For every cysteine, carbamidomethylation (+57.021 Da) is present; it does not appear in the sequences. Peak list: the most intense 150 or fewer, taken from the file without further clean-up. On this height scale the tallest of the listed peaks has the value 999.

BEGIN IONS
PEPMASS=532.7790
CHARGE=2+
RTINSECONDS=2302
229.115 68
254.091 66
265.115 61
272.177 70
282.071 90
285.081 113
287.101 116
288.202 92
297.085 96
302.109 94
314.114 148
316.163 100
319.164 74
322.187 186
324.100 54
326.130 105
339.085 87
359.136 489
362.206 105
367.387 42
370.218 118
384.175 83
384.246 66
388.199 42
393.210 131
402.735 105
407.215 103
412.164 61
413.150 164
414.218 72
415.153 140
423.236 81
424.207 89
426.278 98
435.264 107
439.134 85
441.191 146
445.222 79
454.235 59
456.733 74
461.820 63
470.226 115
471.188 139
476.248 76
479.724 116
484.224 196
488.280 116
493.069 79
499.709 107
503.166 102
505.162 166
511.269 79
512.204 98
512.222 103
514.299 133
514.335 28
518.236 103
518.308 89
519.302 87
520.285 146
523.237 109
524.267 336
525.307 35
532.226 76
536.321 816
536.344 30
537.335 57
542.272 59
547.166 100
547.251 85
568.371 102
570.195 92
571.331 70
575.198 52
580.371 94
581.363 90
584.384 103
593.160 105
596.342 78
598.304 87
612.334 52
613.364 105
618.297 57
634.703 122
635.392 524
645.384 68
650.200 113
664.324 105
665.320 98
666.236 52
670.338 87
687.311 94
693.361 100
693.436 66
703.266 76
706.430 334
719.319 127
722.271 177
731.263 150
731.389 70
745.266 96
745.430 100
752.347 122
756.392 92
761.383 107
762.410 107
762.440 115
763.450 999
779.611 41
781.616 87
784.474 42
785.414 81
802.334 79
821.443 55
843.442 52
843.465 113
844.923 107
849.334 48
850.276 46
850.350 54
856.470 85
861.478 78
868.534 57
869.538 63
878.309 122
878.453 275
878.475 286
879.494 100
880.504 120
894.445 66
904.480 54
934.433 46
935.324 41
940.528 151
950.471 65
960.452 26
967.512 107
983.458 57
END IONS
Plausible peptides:
1. WDGAVLTFR [confident, 99%]
Mods: none
Precursor error: -1.5 ppm
Intensity explained: 29%
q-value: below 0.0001
Species: Caulobacter vibrioides
Labelled peaks: 302.109 (b2+), 322.187 (y2+), 359.136 (b3+), 362.206 (LTF internal), 412.164 (b4-H2O+), 423.236 (y3+), 518.308 (y4-H2O+), 519.302 (y4-NH3+), 524.267 (precursor-NH3++), 536.321 (y4+), 635.392 (y5+), 706.430 (y6+), 745.430 (y7-H2O+), 763.450 (y7+), 878.475 (y8+)

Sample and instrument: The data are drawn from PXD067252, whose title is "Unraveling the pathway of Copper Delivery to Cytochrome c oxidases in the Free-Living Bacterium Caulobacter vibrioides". The sample was taken from Caulobacter vibrioides NA1000. Recorded for this sample: strain: NA1000; material: whole cells. Protease used: trypsin. Recorded on timsTOF Pro.